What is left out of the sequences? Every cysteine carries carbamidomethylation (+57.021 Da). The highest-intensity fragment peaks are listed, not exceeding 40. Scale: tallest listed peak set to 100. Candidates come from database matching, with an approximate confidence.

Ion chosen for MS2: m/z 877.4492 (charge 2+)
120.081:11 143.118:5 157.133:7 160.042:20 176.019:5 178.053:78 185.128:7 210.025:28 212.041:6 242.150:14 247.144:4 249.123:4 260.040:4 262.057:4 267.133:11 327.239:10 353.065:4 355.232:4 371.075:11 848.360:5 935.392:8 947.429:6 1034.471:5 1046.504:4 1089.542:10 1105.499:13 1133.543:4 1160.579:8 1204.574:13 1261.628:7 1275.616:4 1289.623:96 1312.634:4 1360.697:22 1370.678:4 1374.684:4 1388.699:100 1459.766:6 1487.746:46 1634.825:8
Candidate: ALGISPFHEHAEVVFT (very high)
Mods: none | Elemental formula: C82H120N20O23 | Mass error: +0.2 ppm | Share of listed intensity explained: 62% | Bonds covered: 10 of 15 | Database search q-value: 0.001 | Species: Homo sapiens | Neutral mass: 1752.884 Da
Labelled peaks: {"120.081": "imm F", "157.133": "a2+", "185.128": "b2+", "242.150": "b3+", "247.144": "internal VF", "249.123": "y2-H2O+", "267.133": "y2+", "327.239": "a4+", "355.232": "b4+", "1089.542": "b10+", "1160.579": "b11+", "1261.628": "a12+", "1289.623": "b12+", "1312.634": "y11+", "1360.697": "a13+", "1370.678": "b13-H2O+", "1388.699": "b13+", "1459.766": "a14+", "1487.746": "b14+", "1634.825": "b15+"}

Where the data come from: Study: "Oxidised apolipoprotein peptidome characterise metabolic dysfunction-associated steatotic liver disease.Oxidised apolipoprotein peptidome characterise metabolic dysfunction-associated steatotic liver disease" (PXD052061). This one is from Homo sapiens. Experimental condition: material: serum. Proteolytic digestion was not part of the sample preparation. Analysis was carried out on Q Exactive.